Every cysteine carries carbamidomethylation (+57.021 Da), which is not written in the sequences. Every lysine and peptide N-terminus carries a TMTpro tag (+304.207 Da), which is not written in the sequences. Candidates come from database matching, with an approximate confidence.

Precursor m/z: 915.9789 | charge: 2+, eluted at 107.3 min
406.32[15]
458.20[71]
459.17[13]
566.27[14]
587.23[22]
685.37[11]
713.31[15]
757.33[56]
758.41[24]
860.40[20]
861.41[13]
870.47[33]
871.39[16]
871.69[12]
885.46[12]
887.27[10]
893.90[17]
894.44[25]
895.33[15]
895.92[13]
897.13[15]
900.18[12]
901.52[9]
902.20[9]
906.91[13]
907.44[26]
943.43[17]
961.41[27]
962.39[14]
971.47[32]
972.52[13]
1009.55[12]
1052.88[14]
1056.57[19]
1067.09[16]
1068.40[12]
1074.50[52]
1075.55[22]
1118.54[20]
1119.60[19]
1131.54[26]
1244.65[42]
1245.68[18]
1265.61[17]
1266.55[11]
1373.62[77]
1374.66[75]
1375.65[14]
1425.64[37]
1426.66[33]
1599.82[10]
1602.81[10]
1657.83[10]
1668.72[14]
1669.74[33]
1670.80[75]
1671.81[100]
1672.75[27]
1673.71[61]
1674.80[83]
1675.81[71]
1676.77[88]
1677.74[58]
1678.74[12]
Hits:
1) TCFFTIGIEPWR - 0.99
Formula: C80[13C]7H128N18[15N]2O21S
Share of listed intensity explained: 49%
Protein's organism: Macaca mulatta
Neutral mass: 1829.943 Da
Order taken from the database: P10-R12
Explained peaks:
mz,ion
406.32,b1+
458.20,y3+
459.17,y3+ 13C
566.27,b2+
587.23,y4+
685.37,a3+
713.31,b3+
757.33,y6+
758.41,y6+ 13C
860.40,b4+
861.41,b4+ 13C
870.47,y7+
871.39,y7+ 13C
906.91,parent-H2O++
943.43,b5-H2O+
961.41,b5+
962.39,b5+ 13C
971.47,y8+
972.52,y8+ 13C
1056.57,b6-H2O+
1074.50,b6+
1075.55,b6+ 13C
1118.54,y9+
1131.54,b7+
1244.65,b8+
1245.68,b8+ 13C
1265.61,y10+
1266.55,y10+ 13C
1373.62,b9+
1374.66,b9+ 13C
1425.64,y11+
1426.66,y11+ 13C

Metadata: The origin of the sample is Macaca mulatta. Sample conditions: run type: fraction series; material: seminal fluid; mixed conditions: pre-THC, moderate THC, heavy THC and post-discontinuation samples plus pooled reference. Cleavage enzyme: trypsin. Tandem mass spectra were obtained on Orbitrap Fusion. MS2 resolution: low (0.5 m/z tolerance).